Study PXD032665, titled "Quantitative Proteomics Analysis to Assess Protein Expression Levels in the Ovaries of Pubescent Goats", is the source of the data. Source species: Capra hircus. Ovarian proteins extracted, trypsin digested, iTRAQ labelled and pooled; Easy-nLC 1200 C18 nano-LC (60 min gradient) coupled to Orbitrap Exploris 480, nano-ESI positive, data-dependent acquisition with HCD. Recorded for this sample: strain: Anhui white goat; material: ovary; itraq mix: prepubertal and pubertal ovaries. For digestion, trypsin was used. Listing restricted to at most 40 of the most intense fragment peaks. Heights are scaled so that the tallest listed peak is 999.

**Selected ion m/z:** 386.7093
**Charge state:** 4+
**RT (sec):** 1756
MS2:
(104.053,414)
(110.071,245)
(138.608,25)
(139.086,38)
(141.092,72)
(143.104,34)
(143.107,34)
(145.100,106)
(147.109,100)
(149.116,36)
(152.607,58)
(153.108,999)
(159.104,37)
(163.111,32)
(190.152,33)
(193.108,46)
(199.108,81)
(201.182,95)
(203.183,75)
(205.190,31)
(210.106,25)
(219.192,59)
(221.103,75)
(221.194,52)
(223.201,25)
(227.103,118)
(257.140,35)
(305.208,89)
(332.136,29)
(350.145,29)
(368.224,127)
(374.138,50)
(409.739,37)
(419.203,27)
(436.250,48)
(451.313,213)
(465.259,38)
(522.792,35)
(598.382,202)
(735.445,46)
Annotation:
| m/z | ion |
|---|---|
| 104.05 | immonium M |
| 110.07 | immonium H |
| 305.21 | cleaved tag |
| 368.22 | y3²⁺ |
| 374.14 | int(PEM(+15.99)) |
| 436.25 | b1 |
| 451.31 | y1 |
| 598.38 | y2 |
| 735.45 | y3 |
Putative peptide: (+304.21)-MPEM(+15.99)HFK(+304.21)
Assignment confidence: highly likely, 95%
Modified residues: an iTRAQ 8-plex tag on the N-terminus, oxidation on M4 and an iTRAQ 8-plex tag on K7 | Monoisotopic mass: 1542.8148 Da | Mass error: -4.3 ppm | Share of listed intensity explained: 36% | Bond coverage: 4 of 6 | Measured neutral mass: 1542.808 Da | Stretches of unproven order: P2-M4